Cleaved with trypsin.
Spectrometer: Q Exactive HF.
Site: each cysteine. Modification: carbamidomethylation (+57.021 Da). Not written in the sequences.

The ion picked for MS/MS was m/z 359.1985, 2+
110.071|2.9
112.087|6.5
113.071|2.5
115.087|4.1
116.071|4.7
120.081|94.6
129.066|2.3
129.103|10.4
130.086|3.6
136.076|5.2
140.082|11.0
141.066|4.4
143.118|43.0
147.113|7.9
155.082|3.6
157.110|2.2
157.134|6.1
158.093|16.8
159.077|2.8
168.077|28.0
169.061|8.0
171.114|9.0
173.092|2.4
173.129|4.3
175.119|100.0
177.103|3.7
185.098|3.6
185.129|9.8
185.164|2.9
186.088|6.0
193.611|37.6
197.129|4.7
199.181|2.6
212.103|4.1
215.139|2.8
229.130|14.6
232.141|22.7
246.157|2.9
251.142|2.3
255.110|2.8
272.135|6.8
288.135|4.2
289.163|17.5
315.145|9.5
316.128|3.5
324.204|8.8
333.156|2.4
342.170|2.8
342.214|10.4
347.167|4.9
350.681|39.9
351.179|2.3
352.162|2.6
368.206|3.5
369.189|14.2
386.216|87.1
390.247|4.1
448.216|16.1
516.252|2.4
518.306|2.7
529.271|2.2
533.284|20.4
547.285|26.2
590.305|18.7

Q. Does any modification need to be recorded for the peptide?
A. The answer is no.

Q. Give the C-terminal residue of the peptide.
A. Arginine, i.e. R.

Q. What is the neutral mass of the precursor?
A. Multiplying (m/z − 1.00728) by 2 gives a neutral mass of 716.382 Da.

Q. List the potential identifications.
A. GIVTDGR (high)

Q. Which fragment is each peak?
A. 112.087: immonium R-NH3 | 143.118: a2 | 157.110: y1-H2O | 158.093: y1-NH3 | 171.114: b2 | 175.119: y1 | 232.141: y2 | 347.167: y3 | 350.681: p-NH3 2+ | 448.216: y4 | 529.271: y5-H2O | 547.285: y5

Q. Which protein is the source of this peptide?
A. Agrin (AGRN, O00468), residues 835 to 841.

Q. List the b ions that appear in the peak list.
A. b2.